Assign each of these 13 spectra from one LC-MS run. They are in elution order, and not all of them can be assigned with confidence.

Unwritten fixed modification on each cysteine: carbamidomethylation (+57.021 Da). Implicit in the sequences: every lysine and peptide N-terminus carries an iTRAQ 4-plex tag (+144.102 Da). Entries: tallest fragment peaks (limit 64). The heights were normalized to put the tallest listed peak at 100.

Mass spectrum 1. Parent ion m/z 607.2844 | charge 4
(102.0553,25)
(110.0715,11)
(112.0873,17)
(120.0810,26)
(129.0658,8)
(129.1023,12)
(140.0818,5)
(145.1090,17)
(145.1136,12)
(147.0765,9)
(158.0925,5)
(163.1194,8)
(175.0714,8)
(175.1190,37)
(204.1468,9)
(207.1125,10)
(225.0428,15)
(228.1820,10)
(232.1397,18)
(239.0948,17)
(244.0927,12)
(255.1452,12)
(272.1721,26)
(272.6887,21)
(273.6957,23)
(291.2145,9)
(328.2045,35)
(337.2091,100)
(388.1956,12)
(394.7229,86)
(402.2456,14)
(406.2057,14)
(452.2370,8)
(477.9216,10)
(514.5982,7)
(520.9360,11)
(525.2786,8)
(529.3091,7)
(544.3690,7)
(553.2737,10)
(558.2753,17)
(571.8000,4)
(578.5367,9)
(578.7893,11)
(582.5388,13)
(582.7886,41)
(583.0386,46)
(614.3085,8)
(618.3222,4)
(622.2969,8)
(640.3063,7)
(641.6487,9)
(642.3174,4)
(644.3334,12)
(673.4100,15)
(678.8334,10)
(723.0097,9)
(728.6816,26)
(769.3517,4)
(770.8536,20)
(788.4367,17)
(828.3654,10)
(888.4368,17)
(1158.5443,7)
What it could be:
- SSSFSEEKGES[+79.9663]DDEKPR - secure, 99%
Explained intensity: 71%
Cleavages seen: 13 of 16
Organism: Mus musculus
Observed mass: 2425.108 Da
Residues the ladder does not order: E7-G9
Explained peaks:
ion	m/z
y1	175.1190
y2	272.1721
y3	544.3690
y3(2+)	272.6887
y4	673.4100
y4(2+)	337.2091
y5	788.4367
y5(2+)	394.7229
y6(2+)	452.2370
b1	232.1397
b3	406.2057
b4	553.2737
b5	640.3063
b6	769.3517
b9(2+)	614.3085
b10(2+)	678.8334
y1-NH3	158.0925
y2-NH3	255.1452
y4-H2O(2+)	328.2045
y9-H3PO4	1158.5443
y13-H3PO4(2+)	888.4368
b3-H2O	388.1956
b5-H2O	622.2969
b12-H3PO4(2+)	770.8536
b13-H3PO4(2+)	828.3654
a1	204.1468
a4	525.2786
precursor-H3PO4(4+)	582.7886
internal SS-CO	147.0765
internal SS	175.0714
internal EK	402.2456
internal SEEK	618.3222
E immonium	102.0553
R-NH3 immonium	112.0873
F immonium	120.0810
tag ion	145.1090
precursor-H3PO4(4+) iso1	583.0386

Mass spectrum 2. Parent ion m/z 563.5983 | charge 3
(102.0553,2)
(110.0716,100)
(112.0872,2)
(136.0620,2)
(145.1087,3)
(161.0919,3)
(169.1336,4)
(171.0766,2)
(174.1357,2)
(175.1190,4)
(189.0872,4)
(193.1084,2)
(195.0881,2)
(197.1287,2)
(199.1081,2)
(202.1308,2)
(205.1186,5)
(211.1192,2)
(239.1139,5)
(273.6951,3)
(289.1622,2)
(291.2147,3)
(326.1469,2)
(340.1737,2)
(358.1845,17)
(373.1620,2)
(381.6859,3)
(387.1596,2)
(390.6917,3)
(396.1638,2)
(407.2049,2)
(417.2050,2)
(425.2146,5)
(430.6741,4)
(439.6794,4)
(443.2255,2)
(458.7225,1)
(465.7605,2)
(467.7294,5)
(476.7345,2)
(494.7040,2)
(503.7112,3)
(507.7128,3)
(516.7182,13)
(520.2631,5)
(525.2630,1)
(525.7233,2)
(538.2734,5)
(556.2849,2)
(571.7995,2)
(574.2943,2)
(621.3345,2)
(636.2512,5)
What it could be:
- GSS[+79.9663]PTHSATPVHTSV - probable, 90%
- GSSPTHS[+79.9663]ATPVHTSV - outside chance, 5%
These differ only in where the modification sits.
Explained intensity: 77%
Cleavages seen: 7 of 14
Organism: Mus musculus
Observed mass: 1687.773 Da
Residues the ladder does not order: S3-H6, A8-T9, P10-V11, H12-T13, S14-V15
Explained peaks for the leading candidate:
ion	m/z
y2	205.1186
y4	443.2255
b1	202.1308
b2	289.1622
b6(2+)	396.1638
b7(2+)	439.6794
b9(2+)	525.7233
y4-H2O	425.2146
y6-H2O	621.3345
b3-H3PO4	358.1845
b5-H3PO4	556.2849
b5-H2O	636.2512
b6-H2O(2+)	387.1596
b7-H3PO4(2+)	390.6917
b7-H2O(2+)	430.6741
b9-H3PO4(2+)	476.7345
b9-H2O(2+)	516.7182
b10-H3PO4(2+)	525.2630
a1	174.1357
internal TS-CO	161.0919
internal PV-CO	169.1336
internal TS-H2O	171.0766
internal TS	189.0872
internal PV	197.1287
internal PT	199.1081
internal TH-CO	211.1192
internal TH	239.1139
internal THS	326.1469
H immonium	110.0716
tag ion	145.1087

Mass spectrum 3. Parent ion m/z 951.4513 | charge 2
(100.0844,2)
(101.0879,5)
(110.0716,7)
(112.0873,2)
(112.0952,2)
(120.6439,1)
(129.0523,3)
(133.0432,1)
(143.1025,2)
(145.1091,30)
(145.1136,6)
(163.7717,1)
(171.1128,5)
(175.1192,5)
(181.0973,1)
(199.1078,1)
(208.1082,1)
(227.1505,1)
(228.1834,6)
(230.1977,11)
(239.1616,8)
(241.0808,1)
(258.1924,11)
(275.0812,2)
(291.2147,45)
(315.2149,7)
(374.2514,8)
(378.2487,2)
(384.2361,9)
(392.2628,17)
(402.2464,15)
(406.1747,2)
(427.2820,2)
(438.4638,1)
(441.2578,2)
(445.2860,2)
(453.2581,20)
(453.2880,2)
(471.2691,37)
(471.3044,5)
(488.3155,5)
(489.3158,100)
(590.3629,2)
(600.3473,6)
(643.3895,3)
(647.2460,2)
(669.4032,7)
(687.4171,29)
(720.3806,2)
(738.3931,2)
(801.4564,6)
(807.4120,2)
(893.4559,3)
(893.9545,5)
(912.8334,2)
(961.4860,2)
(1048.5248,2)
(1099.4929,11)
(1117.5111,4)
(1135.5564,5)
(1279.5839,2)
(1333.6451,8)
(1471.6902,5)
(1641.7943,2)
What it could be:
- LGSS[+79.9663]PTSSCNPTPTK - secure, 98%
Explained intensity: 73%
Cleavages seen: 13 of 14
Organism: Mus musculus
Observed mass: 1900.888 Da
Residues the ladder does not order: P5-T6
Explained peaks:
ion	m/z
y1	291.2147
y2	392.2628
y3	489.3158
y4	590.3629
y5	687.4171
y6	801.4564
y7	961.4860
y8	1048.5248
y9	1135.5564
y11	1333.6451
b1	258.1924
b2	315.2149
b3	402.2464
y3-H2O	471.3044
y5-H2O	669.4032
b3-H2O	384.2361
b4-H3PO4	471.2691
b10-H3PO4	1117.5111
a1	230.1977
a3	374.2514
internal PT-CO	171.1128
internal PT-H2O	181.0973
internal PT	199.1078
internal CN	275.0812
internal PTSSCN	647.2460
C(cam) immonium	133.0432
tag ion	145.1091

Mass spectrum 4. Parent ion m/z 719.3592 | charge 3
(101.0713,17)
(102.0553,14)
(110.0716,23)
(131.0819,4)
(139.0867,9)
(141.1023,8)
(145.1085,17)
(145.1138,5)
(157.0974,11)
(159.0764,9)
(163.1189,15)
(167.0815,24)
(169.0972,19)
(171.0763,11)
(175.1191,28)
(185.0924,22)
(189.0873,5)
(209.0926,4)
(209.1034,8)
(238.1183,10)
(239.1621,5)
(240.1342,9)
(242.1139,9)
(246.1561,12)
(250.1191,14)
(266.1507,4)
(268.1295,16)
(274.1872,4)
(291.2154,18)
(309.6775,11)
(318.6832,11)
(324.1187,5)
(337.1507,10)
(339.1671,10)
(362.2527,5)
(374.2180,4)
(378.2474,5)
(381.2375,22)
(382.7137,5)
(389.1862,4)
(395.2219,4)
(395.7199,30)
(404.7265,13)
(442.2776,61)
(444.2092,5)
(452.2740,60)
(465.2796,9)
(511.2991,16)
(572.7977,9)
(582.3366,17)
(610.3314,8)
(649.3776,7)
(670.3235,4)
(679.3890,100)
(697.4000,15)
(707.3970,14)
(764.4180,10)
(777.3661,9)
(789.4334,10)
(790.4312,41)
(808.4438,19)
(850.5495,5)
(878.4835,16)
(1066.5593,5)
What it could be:
- VHAPSATPSTSAQPAS[+79.9663]PVAR - secure, 99%
Explained intensity: 72%
Cleavages seen: 9 of 19
Organism: Mus musculus
Observed mass: 2155.056 Da
Residues the ladder does not order: V1-H2, P4-S5, P8-Q13, P14-S16, P17-V18
Explained peaks:
ion	m/z
y1	175.1191
y2	246.1561
y4	442.2776
y7	777.3661
y7(2+)	389.1862
b2	381.2375
b3	452.2740
b5(2+)	318.6832
b6	707.3970
b7	808.4438
b7(2+)	404.7265
y5-H3PO4	511.2991
y6-H3PO4	582.3366
y7-H3PO4	679.3890
y8-H2O(2+)	444.2092
y9-H3PO4	878.4835
y11-H3PO4	1066.5593
b5-H2O(2+)	309.6775
b7-H2O	790.4312
b7-H2O(2+)	395.7199
internal SA-CO	131.0819
internal AP-CO	141.1023
internal PS-CO	157.0974
internal SA	159.0764
internal PS-H2O	167.0815
internal AP	169.0972
internal ST-H2O	171.0763
internal PS	185.0924
internal ST	189.0873
internal HA	209.1034
Q immonium	101.0713
H immonium	110.0716
tag ion	145.1085

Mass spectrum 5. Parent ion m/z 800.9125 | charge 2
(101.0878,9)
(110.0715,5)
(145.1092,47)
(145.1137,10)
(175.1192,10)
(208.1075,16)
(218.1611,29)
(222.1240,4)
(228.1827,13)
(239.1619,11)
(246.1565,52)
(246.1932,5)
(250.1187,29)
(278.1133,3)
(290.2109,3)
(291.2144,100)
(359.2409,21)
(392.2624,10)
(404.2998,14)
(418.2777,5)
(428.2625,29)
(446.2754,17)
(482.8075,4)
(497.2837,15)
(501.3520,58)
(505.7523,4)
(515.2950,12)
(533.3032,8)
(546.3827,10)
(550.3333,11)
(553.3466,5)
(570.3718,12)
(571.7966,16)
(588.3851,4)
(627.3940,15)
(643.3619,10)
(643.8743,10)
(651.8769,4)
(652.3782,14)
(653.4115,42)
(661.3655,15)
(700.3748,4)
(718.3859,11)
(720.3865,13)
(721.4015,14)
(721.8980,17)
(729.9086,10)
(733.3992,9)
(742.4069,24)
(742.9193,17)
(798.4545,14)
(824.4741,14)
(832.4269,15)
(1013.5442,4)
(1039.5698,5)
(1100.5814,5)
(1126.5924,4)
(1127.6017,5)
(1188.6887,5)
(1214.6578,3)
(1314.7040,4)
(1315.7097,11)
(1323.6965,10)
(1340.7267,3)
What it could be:
- TLSSQGNTS[+79.9663]PLK - favoured, 80%
- TLSSQGNT[+79.9663]SPLK - outside chance, 20%
These differ only in where the modification sits.
Organism: Mus musculus
Observed mass: 1599.810 Da
Explained peaks for the leading candidate:
ion	m/z
y1	291.2144
y2	404.2998
y3	501.3520
b1	246.1565
b2	359.2409
b3	446.2754
b4	533.3032
b5	661.3655
b6	718.3859
b7	832.4269
y4-H3PO4	570.3718
b3-H2O	428.2625
b4-H2O	515.2950
b5-H2O	643.3619
b6-H2O	700.3748
a1	218.1611
a3	418.2777
tag ion	145.1092

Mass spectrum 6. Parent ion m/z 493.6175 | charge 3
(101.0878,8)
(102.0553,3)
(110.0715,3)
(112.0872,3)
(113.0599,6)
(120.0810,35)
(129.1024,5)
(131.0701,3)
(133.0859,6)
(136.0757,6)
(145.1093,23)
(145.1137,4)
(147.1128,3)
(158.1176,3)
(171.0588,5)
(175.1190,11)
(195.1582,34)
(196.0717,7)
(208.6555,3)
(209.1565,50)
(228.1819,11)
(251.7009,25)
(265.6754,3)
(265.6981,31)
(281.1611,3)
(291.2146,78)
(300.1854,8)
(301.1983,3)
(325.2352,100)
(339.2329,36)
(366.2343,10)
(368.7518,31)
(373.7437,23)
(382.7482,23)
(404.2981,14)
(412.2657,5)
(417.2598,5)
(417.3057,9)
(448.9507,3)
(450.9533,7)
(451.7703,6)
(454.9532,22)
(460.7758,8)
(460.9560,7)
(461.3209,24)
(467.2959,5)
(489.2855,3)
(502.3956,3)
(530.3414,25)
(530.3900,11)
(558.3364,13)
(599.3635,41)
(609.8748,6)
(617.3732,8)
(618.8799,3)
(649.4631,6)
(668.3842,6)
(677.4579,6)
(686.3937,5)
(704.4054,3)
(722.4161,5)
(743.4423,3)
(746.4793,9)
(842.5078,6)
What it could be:
- KLFSSS[+79.9663]GLK - uncertain, 60%
- KLFSS[+79.9663]SGLK - outside chance, 20%
- KLFS[+79.9663]SSGLK - outside chance, 20%
These differ only in where the modification sits.
Organism: Mus musculus
Observed mass: 1477.831 Da
Explained peaks for the leading candidate:
ion	m/z
y1	291.2146
y2	404.2981
y3	461.3209
b1	417.3057
b1(2+)	209.1565
b2	530.3900
b2(2+)	265.6981
b3	677.4579
b3(2+)	339.2329
b4(2+)	382.7482
y4-H3PO4	530.3414
y4-H3PO4(2+)	265.6754
y5-H3PO4	617.3732
y6-H3PO4	704.4054
b4-H2O	746.4793
b4-H2O(2+)	373.7437
b5-H2O(2+)	417.2598
b6-H3PO4(2+)	460.7758
b7-H3PO4(2+)	489.2855
a2	502.3956
a3	649.4631
precursor-H3PO4(3+)	460.9560
F immonium	120.0810
tag ion	145.1093

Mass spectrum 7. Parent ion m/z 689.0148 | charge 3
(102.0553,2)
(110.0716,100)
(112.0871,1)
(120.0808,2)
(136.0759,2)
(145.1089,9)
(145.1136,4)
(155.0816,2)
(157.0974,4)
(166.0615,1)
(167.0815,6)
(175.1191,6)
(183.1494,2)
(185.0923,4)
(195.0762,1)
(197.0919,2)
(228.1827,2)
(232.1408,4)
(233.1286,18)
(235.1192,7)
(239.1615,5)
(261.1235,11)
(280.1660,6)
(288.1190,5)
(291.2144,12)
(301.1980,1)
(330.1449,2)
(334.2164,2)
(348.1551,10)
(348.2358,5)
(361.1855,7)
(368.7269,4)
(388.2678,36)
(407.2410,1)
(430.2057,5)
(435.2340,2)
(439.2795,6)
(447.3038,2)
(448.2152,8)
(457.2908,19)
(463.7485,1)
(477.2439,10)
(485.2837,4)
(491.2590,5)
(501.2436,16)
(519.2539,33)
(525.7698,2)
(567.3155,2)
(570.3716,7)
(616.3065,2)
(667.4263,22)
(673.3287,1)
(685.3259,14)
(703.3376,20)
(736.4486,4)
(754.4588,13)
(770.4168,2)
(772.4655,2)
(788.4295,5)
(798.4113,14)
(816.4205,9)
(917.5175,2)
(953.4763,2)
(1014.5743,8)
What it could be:
- SESAPSLHPYSPLS[+79.9663]PK - secure, 99%
Explained intensity: 87%
Cleavages seen: 11 of 15
Organism: Mus musculus
Observed mass: 2064.023 Da
Residues the ladder does not order: Y10-S14
Explained peaks:
ion	m/z
y1	291.2144
y2	388.2678
b1	232.1408
b2	361.1855
b3	448.2152
b4	519.2539
b5	616.3065
b6	703.3376
b7	816.4205
b8	953.4763
b8(2+)	477.2439
b9(2+)	525.7698
y3-H3PO4	457.2908
y4-H3PO4	570.3716
y5-H3PO4	667.4263
y5-H3PO4(2+)	334.2164
y6-H3PO4	754.4588
y7-H3PO4	917.5175
y8-H3PO4	1014.5743
b3-H2O	430.2057
b4-H2O	501.2436
b6-H2O	685.3259
b7-H2O	798.4113
a4	491.2590
a7	788.4295
internal PS-CO	157.0974
internal PS-H2O	167.0815
internal PS	185.0923
internal PY-CO	233.1286
internal HP	235.1192
internal PY	261.1235
internal ESA	288.1190
internal PYS-H2O	330.1449
internal PYS	348.1551
internal PSLH	435.2340
E immonium	102.0553
H immonium	110.0716
Y immonium	136.0759
tag ion	145.1089

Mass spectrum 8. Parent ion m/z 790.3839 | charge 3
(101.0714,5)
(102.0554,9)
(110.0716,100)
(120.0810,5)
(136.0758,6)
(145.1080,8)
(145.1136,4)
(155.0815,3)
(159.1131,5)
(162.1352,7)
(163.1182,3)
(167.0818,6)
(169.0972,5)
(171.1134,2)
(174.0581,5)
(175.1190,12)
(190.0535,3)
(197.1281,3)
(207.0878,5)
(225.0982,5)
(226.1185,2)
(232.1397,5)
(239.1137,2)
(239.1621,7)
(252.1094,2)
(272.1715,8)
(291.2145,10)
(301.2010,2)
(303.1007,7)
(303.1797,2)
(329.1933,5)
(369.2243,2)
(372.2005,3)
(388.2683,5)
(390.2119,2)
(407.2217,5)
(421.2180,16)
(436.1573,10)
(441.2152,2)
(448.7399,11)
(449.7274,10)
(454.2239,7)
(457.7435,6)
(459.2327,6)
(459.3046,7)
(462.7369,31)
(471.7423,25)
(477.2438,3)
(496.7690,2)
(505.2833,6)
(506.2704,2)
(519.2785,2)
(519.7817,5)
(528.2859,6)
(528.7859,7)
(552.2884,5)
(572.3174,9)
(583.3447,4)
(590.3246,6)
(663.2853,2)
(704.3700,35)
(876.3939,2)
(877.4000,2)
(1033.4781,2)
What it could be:
- SASSLNHTILAGVHS[+79.9663]NDHSVV - uncertain, 60%
- SASSLNHTILAGVHSNDHS[+79.9663]VV - outside chance, 25%
- SASSLNHT[+79.9663]ILAGVHSNDHSVV - outside chance, 15%
These differ only in where the modification sits.
Organism: Mus musculus
Observed mass: 2368.130 Da
Explained peaks for the leading candidate:
ion	m/z
b1	232.1397
b2	303.1797
b3	390.2119
b4	477.2438
b5	590.3246
b6	704.3700
b7(2+)	421.2180
b8(2+)	471.7423
b9(2+)	528.2859
b18(2+)	1033.4781
y8-H3PO4	876.3939
b3-H2O	372.2005
b4-H2O	459.2327
b5-H2O	572.3174
b8-H2O(2+)	462.7369
b9-H2O(2+)	519.2785
internal HS-H2O	207.0878
internal HS	225.0982
internal HT	239.1137
internal NH	252.1094
H immonium	110.0716
tag ion	145.1080
b9(2+) iso1	528.7859
y8-H3PO4 iso1	877.4000

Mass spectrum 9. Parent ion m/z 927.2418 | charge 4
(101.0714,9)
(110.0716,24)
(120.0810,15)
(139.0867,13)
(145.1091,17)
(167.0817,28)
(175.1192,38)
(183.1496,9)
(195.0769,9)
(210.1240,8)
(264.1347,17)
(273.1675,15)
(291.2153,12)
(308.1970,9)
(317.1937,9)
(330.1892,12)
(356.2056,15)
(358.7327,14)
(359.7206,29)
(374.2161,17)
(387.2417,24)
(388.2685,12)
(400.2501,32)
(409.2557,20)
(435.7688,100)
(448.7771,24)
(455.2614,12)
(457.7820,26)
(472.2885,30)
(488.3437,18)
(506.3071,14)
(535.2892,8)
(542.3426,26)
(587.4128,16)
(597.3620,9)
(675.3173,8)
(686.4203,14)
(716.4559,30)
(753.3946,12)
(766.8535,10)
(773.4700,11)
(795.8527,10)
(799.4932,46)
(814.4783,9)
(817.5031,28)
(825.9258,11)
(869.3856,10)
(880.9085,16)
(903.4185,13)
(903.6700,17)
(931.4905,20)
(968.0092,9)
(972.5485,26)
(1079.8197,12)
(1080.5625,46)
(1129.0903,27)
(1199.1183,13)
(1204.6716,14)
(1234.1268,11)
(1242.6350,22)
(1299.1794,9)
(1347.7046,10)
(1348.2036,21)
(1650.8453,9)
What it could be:
- AKVETPPLSAS[+79.9663]PPQQRPPGPGTGDSAQTLPSLR - uncertain, 50%
- AKVETPPLS[+79.9663]ASPPQQRPPGPGTGDSAQTLPSLR - outside chance, 35%
These differ only in where the modification sits.
Organism: Mus musculus
Observed mass: 3704.938 Da
Explained peaks for the leading candidate:
ion	m/z
y1	175.1192
y4	472.2885
y6	686.4203
y7	814.4783
y9	972.5485
y17	1650.8453
y17(2+)	825.9258
y19(2+)	968.0092
y21(2+)	1080.5625
y22(2+)	1129.0903
b2	488.3437
b3	587.4128
b4	716.4559
b4(2+)	358.7327
b5	817.5031
b5(2+)	409.2557
b6(2+)	457.7820
b7(2+)	506.3071
y4-NH3	455.2614
y10-H2O(2+)	535.2892
y24-H3PO4(2+)	1199.1183
y25-H3PO4(2+)	1242.6350
y26-H3PO4(2+)	1299.1794
y27-H3PO4(2+)	1347.7046
b5-H2O	799.4932
b5-H2O(2+)	400.2501
b6-H2O(2+)	448.7771
b9-H2O(2+)	597.3620
internal PPL	308.1970
Q immonium	101.0714
tag ion	145.1091
y27-H3PO4(2+) iso1	1348.2036

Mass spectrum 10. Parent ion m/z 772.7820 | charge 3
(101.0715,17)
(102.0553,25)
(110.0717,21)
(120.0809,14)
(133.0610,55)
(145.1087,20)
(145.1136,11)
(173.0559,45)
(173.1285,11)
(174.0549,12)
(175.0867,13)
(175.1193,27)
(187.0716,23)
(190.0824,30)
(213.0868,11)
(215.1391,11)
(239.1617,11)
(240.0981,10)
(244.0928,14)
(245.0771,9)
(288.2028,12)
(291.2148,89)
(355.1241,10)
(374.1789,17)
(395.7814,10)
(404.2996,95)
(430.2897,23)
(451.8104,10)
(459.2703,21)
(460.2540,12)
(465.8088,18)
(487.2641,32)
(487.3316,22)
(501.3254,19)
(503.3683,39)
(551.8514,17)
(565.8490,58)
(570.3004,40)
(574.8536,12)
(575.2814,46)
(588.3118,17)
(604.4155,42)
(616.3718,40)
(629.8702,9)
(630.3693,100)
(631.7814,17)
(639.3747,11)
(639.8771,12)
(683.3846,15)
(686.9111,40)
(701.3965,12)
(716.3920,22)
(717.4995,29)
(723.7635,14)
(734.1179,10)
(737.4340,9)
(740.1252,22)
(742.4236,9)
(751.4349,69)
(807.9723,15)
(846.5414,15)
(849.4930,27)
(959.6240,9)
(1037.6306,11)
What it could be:
- KTKS[+79.9663]AAEELELTVLK - probable, 90%
- KT[+79.9663]KSAAEELELTVLK - outside chance, 5%
These differ only in where the modification sits.
Explained intensity: 48%
Cleavages seen: 8 of 14
Organism: Mus musculus
Observed mass: 2315.324 Da
Residues the ladder does not order: K1-K3, S4-E8
Explained peaks for the leading candidate:
ion	m/z
y1	291.2148
y2	404.2996
y3	503.3683
y4	604.4155
y5	717.4995
y6	846.5414
y7	959.6240
b3(2+)	395.7814
b2-NH3	501.3254
b4-H3PO4(2+)	430.2897
b5-H3PO4(2+)	465.8088
b7-H3PO4(2+)	565.8490
b8-H3PO4(2+)	630.3693
b9-H3PO4(2+)	686.9111
b10-H3PO4(2+)	751.4349
b11-H3PO4(2+)	807.9723
precursor-H3PO4(3+)	740.1252
internal LT	215.1391
E immonium	102.0553
tag ion	145.1087

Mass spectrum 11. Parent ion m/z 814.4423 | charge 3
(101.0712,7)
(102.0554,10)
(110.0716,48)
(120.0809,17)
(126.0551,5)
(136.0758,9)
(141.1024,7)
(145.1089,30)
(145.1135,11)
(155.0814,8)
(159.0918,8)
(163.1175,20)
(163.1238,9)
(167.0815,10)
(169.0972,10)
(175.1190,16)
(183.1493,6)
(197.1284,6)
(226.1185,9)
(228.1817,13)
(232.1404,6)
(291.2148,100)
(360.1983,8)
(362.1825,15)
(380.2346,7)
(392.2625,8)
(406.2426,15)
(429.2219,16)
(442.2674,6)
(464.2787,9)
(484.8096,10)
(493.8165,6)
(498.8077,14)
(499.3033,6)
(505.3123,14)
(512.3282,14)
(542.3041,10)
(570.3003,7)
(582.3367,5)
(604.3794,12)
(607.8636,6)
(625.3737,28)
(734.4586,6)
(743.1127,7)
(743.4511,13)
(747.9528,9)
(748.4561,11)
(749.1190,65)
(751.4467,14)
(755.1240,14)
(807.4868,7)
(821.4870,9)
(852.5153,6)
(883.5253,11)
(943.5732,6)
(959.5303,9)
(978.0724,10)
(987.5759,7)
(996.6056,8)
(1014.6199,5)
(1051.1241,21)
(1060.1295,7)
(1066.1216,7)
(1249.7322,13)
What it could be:
- SQS[+79.9663]LKS[+79.9663]IPEKFVVDK - probable, 90%
Explained intensity: 38%
Cleavages seen: 9 of 14
Organism: Mus musculus
Observed mass: 2440.305 Da
Residues the ladder does not order: S3-I7, P8-E9
Explained peaks:
ion	m/z
y1	291.2148
y2	406.2426
y3	505.3123
y4	604.3794
y5	751.4467
y6(2+)	512.3282
y8	1249.7322
y8(2+)	625.3737
b1	232.1404
b2	360.1983
y11-H3PO4(2+)	852.5153
b3-H3PO4	429.2219
b4-H3PO4	542.3041
internal PEK	499.3033
Q immonium	101.0712
E immonium	102.0554
F immonium	120.0809
tag ion	145.1089

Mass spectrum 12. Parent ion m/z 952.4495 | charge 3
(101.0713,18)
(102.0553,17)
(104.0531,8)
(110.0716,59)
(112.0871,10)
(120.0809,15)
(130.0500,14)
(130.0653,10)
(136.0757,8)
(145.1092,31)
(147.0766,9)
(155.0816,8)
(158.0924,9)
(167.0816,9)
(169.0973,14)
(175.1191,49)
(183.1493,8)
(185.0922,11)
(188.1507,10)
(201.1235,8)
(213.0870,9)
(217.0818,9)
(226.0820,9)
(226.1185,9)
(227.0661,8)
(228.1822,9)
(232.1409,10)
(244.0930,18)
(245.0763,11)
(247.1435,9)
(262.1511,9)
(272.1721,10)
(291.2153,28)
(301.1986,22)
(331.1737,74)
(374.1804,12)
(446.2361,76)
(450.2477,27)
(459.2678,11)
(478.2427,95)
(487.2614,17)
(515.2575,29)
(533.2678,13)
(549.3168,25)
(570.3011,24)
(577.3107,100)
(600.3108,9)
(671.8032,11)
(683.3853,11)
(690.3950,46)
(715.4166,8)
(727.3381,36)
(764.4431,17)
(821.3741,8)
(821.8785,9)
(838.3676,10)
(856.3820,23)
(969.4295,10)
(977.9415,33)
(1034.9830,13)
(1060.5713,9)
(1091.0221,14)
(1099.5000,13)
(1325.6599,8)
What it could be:
- ADFVIIPSEGIENRTDEPDS[+79.9663]PSSR - secure, 99%
Explained intensity: 66%
Cleavages seen: 7 of 23
Organism: Mus musculus
Observed mass: 2854.327 Da
Residues the ladder does not order: A1-D2, I6-S20, P21-S22
Explained peaks:
ion	m/z
y1	175.1191
y2	262.1511
y4	446.2361
b2	331.1737
b3	478.2427
b4	577.3107
b5	690.3950
y1-NH3	158.0924
y5-H3PO4	515.2575
y7-H3PO4	727.3381
y8-H3PO4	856.3820
y12-H3PO4(2+)	671.8032
y15-H3PO4(2+)	821.3741
y18-H3PO4(2+)	977.9415
y20-H3PO4(2+)	1091.0221
a1	188.1507
a3	450.2477
a4	549.3168
internal PS-H2O	167.0816
internal PS	185.0922
internal PD	213.0870
internal SE	217.0818
internal EN-H2O	226.0820
internal DE-H2O	227.0661
internal EN	244.0930
internal DE	245.0763
internal FV	247.1435
E immonium	102.0553
R-NH3 immonium	112.0871
F immonium	120.0809
tag ion	145.1092
y15-H3PO4(2+) iso1	821.8785

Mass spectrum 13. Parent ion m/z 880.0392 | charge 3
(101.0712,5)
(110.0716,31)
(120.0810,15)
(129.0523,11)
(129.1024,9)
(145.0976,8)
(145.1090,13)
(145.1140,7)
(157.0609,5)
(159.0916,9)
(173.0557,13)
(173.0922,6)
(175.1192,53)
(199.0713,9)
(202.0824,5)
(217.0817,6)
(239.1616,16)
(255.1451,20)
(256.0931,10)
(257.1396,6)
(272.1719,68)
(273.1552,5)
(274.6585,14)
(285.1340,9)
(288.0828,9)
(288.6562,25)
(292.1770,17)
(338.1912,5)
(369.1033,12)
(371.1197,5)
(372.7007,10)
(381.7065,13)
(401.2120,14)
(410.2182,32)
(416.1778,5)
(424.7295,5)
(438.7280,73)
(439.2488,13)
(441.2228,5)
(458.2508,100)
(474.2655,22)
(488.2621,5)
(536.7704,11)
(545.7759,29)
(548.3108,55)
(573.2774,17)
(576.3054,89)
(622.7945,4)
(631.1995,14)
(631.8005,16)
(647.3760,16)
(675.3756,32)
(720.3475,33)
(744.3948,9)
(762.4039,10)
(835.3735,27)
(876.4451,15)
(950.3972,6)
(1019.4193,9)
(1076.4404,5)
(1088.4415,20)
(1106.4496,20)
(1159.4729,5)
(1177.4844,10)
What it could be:
- FFHVSGGVDGDTASS[+79.9663]DDFDWPR - probable, 85%
- FFHVSGGVDGDTAS[+79.9663]SDDFDWPR - outside chance, 10%
These differ only in where the modification sits.
Explained intensity: 85%
Cleavages seen: 17 of 21
Organism: Mus musculus
Observed mass: 2637.096 Da
Residues the ladder does not order: G10-D11, T12-S15
Explained peaks for the leading candidate:
ion	m/z
y1	175.1192
y2	272.1719
y3	458.2508
y4	573.2774
y5	720.3475
y6	835.3735
y7	950.3972
b1	292.1770
b2	439.2488
b3	576.3054
b3(2+)	288.6562
b4	675.3756
b4(2+)	338.1912
b5	762.4039
b5(2+)	381.7065
b6(2+)	410.2182
b7	876.4451
b7(2+)	438.7280
b8(2+)	488.2621
b9(2+)	545.7759
b11(2+)	631.8005
y2-NH3	255.1451
y3-NH3	441.2228
y8-H3PO4	1019.4193
y9-H3PO4	1106.4496
y10-H3PO4	1177.4844
b5-H2O	744.3948
b5-H2O(2+)	372.7007
b6-H2O(2+)	401.2120
b9-H2O(2+)	536.7704
b11-H2O(2+)	622.7945
a3	548.3108
a4	647.3760
internal TA-CO	145.0976
internal DG	173.0557
internal TA	173.0922
internal DT-H2O	199.0713
internal SGG	202.0824
internal DT	217.0817
internal FH-CO	257.1396
internal FH	285.1340
internal DGD	288.0828
H immonium	110.0716
F immonium	120.0810
W immonium	159.0916
tag ion	145.1090

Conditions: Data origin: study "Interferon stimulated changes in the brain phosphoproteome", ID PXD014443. Organism(s): Mus musculus. The sample: material: primary astrocytes; extract: singly phosphorylated peptides; fraction: 2. The peptides result from digestion with trypsin. Instrument of acquisition: Q Exactive.